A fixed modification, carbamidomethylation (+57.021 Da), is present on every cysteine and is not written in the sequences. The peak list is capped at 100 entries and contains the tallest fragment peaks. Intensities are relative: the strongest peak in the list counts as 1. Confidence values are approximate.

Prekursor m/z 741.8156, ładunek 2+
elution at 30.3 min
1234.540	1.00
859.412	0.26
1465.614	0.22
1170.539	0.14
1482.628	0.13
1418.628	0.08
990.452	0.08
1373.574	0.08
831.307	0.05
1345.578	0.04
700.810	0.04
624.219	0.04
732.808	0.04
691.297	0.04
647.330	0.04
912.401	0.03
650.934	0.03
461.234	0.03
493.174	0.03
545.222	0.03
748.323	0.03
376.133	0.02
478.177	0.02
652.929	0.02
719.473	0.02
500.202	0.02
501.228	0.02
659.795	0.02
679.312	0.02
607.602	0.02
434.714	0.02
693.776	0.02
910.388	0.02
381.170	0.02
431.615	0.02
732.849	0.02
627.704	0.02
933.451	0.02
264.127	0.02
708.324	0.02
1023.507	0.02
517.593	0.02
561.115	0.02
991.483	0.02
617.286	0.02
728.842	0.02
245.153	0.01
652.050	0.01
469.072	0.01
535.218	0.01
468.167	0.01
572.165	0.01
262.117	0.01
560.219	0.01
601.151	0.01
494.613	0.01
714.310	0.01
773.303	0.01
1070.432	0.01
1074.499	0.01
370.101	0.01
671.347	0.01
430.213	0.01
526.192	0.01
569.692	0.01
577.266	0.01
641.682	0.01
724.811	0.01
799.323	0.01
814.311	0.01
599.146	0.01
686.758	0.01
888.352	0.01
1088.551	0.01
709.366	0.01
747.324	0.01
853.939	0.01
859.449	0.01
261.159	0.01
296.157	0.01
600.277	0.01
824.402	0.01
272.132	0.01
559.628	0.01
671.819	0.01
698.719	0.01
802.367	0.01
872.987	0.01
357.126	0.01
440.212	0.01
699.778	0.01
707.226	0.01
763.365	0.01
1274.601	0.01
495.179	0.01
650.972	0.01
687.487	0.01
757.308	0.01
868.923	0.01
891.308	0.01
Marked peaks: {"y(2) +NK": 261.159, "y(4) +EA": 461.234, "y(6) +SV": 647.330, "y(8) +PD": 859.412, "y(8)^2+": 430.213, "y(9) +M": 990.452, "y(11) +PM(+15.99)": 1234.540, "b(4)": 493.174, "b(5) +M": 624.219, "y(11)-CH4SO": 1170.539, "y(12)-NH3^2+": 659.795, "b(5)-CH4SO": 560.219, "prec-H2O^2+": 732.808, "prec": 1482.628, "PM(+15.99)M internal": 376.133}
Peptide call: M(+15.99)TPM(+15.99)MPDSVEANK (0.99)
PTMs: oxidation on M1 and oxidation on M4; Bonds covered: 6 of 12; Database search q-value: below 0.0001; Neutral mass: 1481.617 Da; Order taken from the database: M1-T2, P3-M4, P6-D7, S8-V9, E10-A11, N12-K13

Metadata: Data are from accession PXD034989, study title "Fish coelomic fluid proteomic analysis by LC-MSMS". The digestion used trypsin. Note that the instrument was timsTOF Pro.